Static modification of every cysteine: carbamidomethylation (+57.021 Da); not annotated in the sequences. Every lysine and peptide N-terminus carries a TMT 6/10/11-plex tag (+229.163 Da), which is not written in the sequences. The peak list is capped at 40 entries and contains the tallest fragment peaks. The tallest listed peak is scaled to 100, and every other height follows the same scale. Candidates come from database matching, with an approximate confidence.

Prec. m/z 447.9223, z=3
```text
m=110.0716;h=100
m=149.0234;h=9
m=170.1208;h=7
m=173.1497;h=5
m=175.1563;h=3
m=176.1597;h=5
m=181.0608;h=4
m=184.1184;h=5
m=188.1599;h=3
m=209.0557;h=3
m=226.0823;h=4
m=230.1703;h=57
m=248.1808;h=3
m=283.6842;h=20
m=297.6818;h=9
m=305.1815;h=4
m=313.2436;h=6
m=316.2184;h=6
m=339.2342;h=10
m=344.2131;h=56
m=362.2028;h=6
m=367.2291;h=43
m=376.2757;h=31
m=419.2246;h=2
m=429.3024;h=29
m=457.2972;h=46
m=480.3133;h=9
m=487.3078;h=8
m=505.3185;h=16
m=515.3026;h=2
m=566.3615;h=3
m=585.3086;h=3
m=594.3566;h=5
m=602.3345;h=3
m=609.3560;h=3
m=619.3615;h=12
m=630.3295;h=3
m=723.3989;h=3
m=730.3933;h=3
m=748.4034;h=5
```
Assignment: HLENNEK
ID confidence: 0.50
Lower-ranked matches: HIENNEK 0.50
These differ only by I and L, which have the same mass.
Measured neutral mass: 1340.745 Da
Interpreted peaks for the leading candidate:
- 110.0716: immonium H
- 184.1184: b1^2+
- 230.1703: tag ion
- 305.1815: b3^2+
- 339.2342: a1
- 362.2028: b4^2+
- 367.2291: b1
- 376.2757: y1
- 419.2246: b5^2+
- 480.3133: b2
- 487.3078: y2-H2O
- 505.3185: y2
- 602.3345: y3-NH3
- 609.3560: b3
- 619.3615: y3
- 723.3989: b4

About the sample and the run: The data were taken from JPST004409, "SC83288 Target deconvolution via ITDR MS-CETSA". Species: Plasmodium falciparum. Target deconvolution of the antimalarial compound SC83288 in live Plasmodium falciparum using isothermal dose-response mass spectrometry cellular thermal shift assay (ITDR-MS-CETSA). Cells were treated with a 10-point drug concentration range plus DMSO, heated at one of four temperatures (37, 50, 55, 60 °C), and the dose series was multiplexed by TMT labelling and split into 20 high-pH fractions per temperature. Conditions of this sample: run type: fraction series; material: live cells; treatment: SC83288 dose series and vehicle (DMSO); thermal challenge temperature: 37 °C; TMT channels: 10-point SC83288 concentration range and DMSO; fraction: 8. Proteolytic enzyme: trypsin. Fragment spectra were generated by HCD and measured on Q Exactive.